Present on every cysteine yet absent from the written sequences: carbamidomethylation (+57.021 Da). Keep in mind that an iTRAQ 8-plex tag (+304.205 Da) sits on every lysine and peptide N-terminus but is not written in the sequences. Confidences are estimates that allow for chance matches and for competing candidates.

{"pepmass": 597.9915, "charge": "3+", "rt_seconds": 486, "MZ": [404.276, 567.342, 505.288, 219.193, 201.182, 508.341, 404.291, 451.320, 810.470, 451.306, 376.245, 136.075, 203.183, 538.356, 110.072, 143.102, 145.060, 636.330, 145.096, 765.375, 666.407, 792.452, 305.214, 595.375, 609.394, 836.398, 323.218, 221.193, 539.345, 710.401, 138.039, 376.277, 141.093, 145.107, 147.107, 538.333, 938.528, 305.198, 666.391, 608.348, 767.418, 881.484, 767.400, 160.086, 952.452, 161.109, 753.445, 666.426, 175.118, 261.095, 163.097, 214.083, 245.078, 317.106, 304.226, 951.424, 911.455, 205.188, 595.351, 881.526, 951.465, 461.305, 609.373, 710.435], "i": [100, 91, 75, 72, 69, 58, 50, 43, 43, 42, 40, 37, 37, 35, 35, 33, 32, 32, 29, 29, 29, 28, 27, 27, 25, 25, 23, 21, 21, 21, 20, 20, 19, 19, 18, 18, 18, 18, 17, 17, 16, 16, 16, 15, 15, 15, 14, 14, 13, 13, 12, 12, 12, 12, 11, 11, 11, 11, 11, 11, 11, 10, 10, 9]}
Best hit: VYVSGAGSGDSGK
Confidence: 99%
Mods: only the fixed ones | Calculated mass: 1790.9624 Da | Mass error: -5.4 ppm | Explained intensity: 33% | Bonds covered: 11 of 12 | Stretches of unproven order: A6-G7
Marked peaks: 404.276 = b(1), 567.342 = b(2), 508.341 = y(2), 451.320 = y(1), 810.470 = b(5), 136.075 = Imm-Y, 666.407 = b(3), 792.452 = b(5)-H2O, 305.214 = whole tag, 595.375 = y(3), 539.345 = a(2), 710.401 = y(4), 938.528 = b(7), 767.418 = y(5), 753.445 = b(4)

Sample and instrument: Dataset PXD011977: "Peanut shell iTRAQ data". Source organism: Arachis hypogaea. For digestion, trypsin was used. What were the spectra measured on? TripleTOF 5600.